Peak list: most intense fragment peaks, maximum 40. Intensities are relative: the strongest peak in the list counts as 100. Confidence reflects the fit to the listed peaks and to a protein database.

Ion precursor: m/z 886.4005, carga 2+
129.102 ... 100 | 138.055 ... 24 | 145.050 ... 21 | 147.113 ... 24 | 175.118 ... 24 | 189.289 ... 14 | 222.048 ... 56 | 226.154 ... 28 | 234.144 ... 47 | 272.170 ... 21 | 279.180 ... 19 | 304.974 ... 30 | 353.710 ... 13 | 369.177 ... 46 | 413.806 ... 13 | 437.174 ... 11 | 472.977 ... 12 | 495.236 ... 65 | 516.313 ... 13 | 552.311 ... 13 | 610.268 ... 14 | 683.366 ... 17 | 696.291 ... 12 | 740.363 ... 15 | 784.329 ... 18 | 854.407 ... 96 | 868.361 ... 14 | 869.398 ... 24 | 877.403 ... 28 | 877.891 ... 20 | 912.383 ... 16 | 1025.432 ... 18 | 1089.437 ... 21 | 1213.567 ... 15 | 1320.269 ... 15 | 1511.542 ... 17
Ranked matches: {"KPAAESVGM(+15.99)TSSN(+0.98)SSSSK": "90%"}
Mods: oxidation on M9 and deamidation on N13
Molecular formula: C69H118N20O32S
Monoisotopic mass: 1770.7942 Da
Precursor error: -4.4 ppm
Explained intensity: 62%
Cleavages seen: 7 of 17
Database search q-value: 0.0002
Protein match: Serine/threonine-protein kinase 33 (Stk33, Q924X7)
Neutral mass: 1770.786 Da
Residues whose order the peaks leave open: K1-P2, A3-V7, G8-T10
Explained peaks:
129.102  y1-H2O
147.113  y1
226.154  b2
234.144  y2
279.180  b3-H2O
369.177  internal PAAE
495.236  y5
610.268  y6
683.366  b7
784.329  y8
854.407  parent-CH4SO^2
868.361  y9-NH3
877.403  parent-H2O^2
877.891  parent-NH3^2
1025.432  y11-CH4SO
1089.437  y11
1213.567  b13-CH4SO

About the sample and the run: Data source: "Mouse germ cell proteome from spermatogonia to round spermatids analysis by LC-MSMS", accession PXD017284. This sample is of Mus musculus origin. Lysis in urea/thiourea/SDS buffer, DTT reduction, IAM alkylation, trypsin digestion; high-pH reversed-phase fractionation into five fractions; Ultimate 3000 nanoLC with Q Exactive HF data-dependent MS/MS. Sample details: material: male germ cells; time: round spermatids; fraction: fraction 1. The digest was prepared with trypsin. Mass spectrometer: Q Exactive HF. Fragmentation method: HCD.